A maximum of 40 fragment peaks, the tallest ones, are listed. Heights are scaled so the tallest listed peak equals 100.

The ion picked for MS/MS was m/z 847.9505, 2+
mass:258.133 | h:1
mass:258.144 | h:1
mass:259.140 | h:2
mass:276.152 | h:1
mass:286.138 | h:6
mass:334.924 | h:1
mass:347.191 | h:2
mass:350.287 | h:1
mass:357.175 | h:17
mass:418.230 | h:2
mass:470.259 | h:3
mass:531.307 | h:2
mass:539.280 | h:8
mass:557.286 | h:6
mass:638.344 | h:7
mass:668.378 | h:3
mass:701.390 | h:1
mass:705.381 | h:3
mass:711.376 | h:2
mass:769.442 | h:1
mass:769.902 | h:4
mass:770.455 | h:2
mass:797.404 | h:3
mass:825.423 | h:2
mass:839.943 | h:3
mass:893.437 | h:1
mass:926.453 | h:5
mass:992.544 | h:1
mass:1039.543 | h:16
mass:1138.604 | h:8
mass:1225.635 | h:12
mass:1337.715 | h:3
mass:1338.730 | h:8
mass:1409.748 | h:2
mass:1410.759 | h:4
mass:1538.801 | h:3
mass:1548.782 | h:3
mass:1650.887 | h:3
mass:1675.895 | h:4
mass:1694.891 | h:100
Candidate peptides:
1. [Carbamidomethyl]-VEALSVLEEHIAAEK, 0.85
2. another sequence or form, 0.15
Mass error: -1.3 ppm | Intensity explained: 86% | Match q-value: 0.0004 | Protein: Adenylate kinase 9 (Ak9, G3UYQ4) | Residues: 60-74 | Taxon: Mus musculus | Precursor neutral mass: 1693.886 Da | Order taken from the database: E9-H10
Peak identities: a2 258.144 | y2 276.152 | b2 286.138 | y3 347.191 | b3 357.175 | y4 418.230 | b4 470.259 | y5 531.307 | b5-H2O 539.280 | b5 557.286 | b6-H2O 638.344 | y13²⁺ 705.381 | b7 769.442 | y14²⁺ 769.902 | y7 797.404 | y8 926.453 | y9 1039.543 | y10 1138.604 | y11 1225.635 | y12 1338.730 | y13 1409.748 | y14 1538.801 | b14 1548.782 | prec 1694.891

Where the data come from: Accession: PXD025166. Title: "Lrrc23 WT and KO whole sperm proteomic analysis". In terms of species, the sample is from Mus musculus. Sample details: material: sperm; genotype: wild type; extract: urea lysate, trypsin digest. Proteolysis: trypsin. Spectra from timsTOF Pro.